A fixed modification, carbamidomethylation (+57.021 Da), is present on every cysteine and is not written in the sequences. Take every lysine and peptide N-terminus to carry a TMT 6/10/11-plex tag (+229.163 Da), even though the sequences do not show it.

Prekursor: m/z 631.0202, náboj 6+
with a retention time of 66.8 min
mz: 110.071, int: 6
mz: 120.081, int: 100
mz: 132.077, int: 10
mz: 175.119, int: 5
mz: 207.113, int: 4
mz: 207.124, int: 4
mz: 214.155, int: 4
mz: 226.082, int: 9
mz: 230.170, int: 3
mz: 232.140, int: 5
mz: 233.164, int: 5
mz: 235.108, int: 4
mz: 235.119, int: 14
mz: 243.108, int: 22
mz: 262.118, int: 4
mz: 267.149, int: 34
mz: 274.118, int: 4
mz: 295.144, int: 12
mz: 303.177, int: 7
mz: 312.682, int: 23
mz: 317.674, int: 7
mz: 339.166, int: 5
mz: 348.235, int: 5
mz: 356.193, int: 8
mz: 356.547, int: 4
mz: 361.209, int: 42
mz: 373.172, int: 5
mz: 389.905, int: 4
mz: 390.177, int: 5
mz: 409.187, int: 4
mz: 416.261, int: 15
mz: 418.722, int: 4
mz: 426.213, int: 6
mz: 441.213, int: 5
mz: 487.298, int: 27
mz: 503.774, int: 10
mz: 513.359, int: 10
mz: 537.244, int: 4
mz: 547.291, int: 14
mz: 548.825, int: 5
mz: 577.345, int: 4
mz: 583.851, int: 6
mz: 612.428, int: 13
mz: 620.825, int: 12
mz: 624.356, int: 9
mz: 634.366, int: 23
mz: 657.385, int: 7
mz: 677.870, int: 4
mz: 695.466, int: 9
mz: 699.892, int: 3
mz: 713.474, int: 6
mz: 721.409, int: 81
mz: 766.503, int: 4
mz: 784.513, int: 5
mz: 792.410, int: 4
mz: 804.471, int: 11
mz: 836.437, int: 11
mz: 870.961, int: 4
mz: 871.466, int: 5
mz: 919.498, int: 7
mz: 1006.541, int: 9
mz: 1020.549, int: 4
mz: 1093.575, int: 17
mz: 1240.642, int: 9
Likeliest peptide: HIDDKVFLTTAEVISQQVSDKHLQEGR
Confidence: 90%
Lower-ranked matches: -
Molecular formula: C158[13C]12H277N42[15N]3O51; Theoretical neutral mass: 3780.0779 Da; Precursor mass error: -0.1 ppm; Bond coverage: 7 of 26; Protein match: NADP-dependent malic enzyme (Me1, P06801); Species: Mus musculus
Identified fragments:
mz,ion
120.081,imm(F)
657.385,b7(2+)
110.071,imm(H)
583.851,b6(2+)
232.140,y2
548.825,y7(2+)
175.119,y1
871.466,y13(2+)+i
870.961,y13(2+)
356.547,b5(3+)
230.170,intact tag

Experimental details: Origin (species): Mus musculus. Tissue-resolved proteome and N-glycoproteome atlas of adult male and female C57BL/6N mice across many tissues. Each tissue was analysed as a TMT 11-plex set of five males and five females plus a pooled reference. Experimental condition: strain: C57BL/6N; sex: male and female mixed in TMT set. The proteins were cleaved with trypsin. Instrument: Orbitrap Exploris 240 (fragmentation by HCD).